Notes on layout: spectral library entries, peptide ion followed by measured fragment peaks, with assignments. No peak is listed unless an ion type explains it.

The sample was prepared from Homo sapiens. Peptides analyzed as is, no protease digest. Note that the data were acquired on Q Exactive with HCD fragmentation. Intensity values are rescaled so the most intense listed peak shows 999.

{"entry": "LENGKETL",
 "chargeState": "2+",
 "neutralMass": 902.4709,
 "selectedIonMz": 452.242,
 "mz_array": [74.061, 84.045, 84.081, 86.097, 87.056, 102.055, 132.102, 186.124, 215.139, 233.150, 243.134, 300.167, 429.209, 443.233, 490.288, 542.295, 547.309, 643.342, 644.328, 661.351, 772.382, 790.393],
 "intensity_array": [55, 48, 132, 999, 24, 90, 178, 34, 497, 29, 282, 40, 98, 30, 30, 33, 72, 46, 40, 283, 88, 92],
 "ann": ["immonium T", "immonium E-H2O", "immonium K-NH3", "immonium L/I", "immonium N", "immonium E", "y1", "internal-GK", "a2", "y2", "b2", "internal-NGK", "internal-ENGK", "p-H2O++", "y4", "b5", "y5", "y6-H2O", "y6-NH3", "y6", "b7", "y7"]}
Posterior probability: 85%
Alternatives: IENGEKIT, probability 10%

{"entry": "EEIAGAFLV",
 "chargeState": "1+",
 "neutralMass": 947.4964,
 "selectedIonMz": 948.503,
 "mz_array": [72.082, 86.097, 120.081, 231.170, 259.093, 276.134, 347.171, 372.176, 389.220, 425.202, 443.211, 482.224, 500.235, 543.280, 553.262, 571.274, 700.329, 718.341, 831.427],
 "intensity_array": [299, 999, 564, 203, 352, 422, 273, 381, 351, 220, 129, 487, 171, 324, 590, 870, 286, 848, 251],
 "ann": ["immonium V", "immonium L/I", "immonium F", "y2", "b2", "internal-GAF", "internal-AGAF", "b3", "internal-GAFL", "b4-H2O", "b4", "b5-H2O", "b5", "a6", "b6-H2O", "b6", "b7-H2O", "b7", "b8"]}
Posterior probability: 99%

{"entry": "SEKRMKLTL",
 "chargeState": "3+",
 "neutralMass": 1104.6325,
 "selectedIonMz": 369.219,
 "mz_array": [84.045, 84.081, 86.097, 102.055, 132.102, 189.087, 215.139, 217.082, 233.150, 363.215, 380.710, 428.247, 437.251, 445.288, 478.771, 487.778, 509.807],
 "intensity_array": [125, 96, 999, 128, 324, 115, 37, 55, 57, 63, 35, 114, 102, 137, 63, 153, 51],
 "ann": ["immonium E-H2O", "immonium K-NH3", "immonium L/I", "immonium E", "y1", "a2", "y2-H2O", "b2", "y2", "p-H2O+++", "b6++", "b7-H2O++", "b7++", "y7++", "b8-H2O++", "b8++", "y8++"]}
Posterior probability: 99%

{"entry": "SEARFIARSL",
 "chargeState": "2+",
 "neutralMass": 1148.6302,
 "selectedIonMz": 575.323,
 "mz_array": [84.045, 86.097, 102.055, 120.081, 132.102, 189.087, 201.123, 217.082, 219.134, 288.119, 446.274, 466.260, 467.286, 566.804, 706.431, 1044.605],
 "intensity_array": [97, 831, 151, 258, 288, 150, 148, 227, 166, 99, 129, 148, 999, 389, 108, 165],
 "ann": ["immonium E-H2O", "immonium L/I", "immonium E", "immonium F", "y1", "a2", "y2-H2O", "b2", "y2", "b3", "y4", "b8++", "y8++", "p-NH3++", "y6", "y9-H2O"]}
Posterior probability: 99%

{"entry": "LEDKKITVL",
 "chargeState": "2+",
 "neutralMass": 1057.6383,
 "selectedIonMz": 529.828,
 "mz_array": [84.081, 86.097, 102.055, 132.102, 215.139, 231.170, 243.134, 358.163, 408.763, 455.273, 464.280, 473.279, 520.816, 727.433, 816.519, 828.485, 927.535, 945.564],
 "intensity_array": [158, 999, 79, 216, 369, 132, 318, 46, 105, 45, 226, 195, 307, 67, 142, 61, 52, 61],
 "ann": ["immonium K-NH3", "immonium L/I", "immonium E", "y1", "a2", "y2", "b2", "b3", "y7++", "b8-H2O++", "b8++", "y8++", "p-H2O++", "b6", "y7", "b7", "b8", "y8"]}
Posterior probability: 90%
Alternatives: LEKKVESLL, probability 5%

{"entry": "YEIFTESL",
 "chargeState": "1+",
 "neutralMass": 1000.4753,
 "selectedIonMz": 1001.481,
 "mz_array": [86.097, 120.081, 132.102, 136.076, 201.124, 219.134, 265.119, 293.113, 318.127, 330.168, 344.198, 360.155, 362.210, 378.165, 406.198, 431.211, 449.224, 465.198, 491.249, 525.270, 553.265, 578.282, 596.295, 636.300, 654.313, 765.343],
 "intensity_array": [799, 355, 197, 299, 93, 174, 143, 999, 99, 108, 128, 201, 99, 148, 744, 119, 115, 111, 112, 166, 109, 147, 154, 163, 135, 147],
 "ann": ["immonium L/I", "immonium F", "y1", "immonium Y", "y2-H2O", "y2", "a2", "b2", "internal-TES", "y3-H2O", "internal-IFT-H2O", "internal-FTE-H2O", "internal-IFT", "internal-FTE", "b3", "y4-H2O", "y4", "internal-FTES", "internal-EIFT", "a4", "b4", "y5-H2O", "y5", "b5-H2O", "b5", "b6-H2O"]}
Posterior probability: 99%